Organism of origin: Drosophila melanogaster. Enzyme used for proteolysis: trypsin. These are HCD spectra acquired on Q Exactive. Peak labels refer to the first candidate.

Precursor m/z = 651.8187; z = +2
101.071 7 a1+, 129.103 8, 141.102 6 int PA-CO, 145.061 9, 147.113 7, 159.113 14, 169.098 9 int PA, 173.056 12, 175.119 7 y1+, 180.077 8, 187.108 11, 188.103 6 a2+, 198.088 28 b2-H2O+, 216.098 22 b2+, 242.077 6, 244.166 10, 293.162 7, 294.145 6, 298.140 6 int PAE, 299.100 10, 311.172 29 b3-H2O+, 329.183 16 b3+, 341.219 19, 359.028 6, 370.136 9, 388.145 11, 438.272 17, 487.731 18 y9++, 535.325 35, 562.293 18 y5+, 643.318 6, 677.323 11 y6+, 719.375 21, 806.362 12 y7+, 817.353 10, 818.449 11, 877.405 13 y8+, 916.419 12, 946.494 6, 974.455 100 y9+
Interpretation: QSIPAEDTTANR
Probability correct: 99%
Formula: C52H87N17O22 | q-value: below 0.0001 | Neutral mass: 1301.623 Da | Order not shown by the fragments: Q1-S2, T8-N11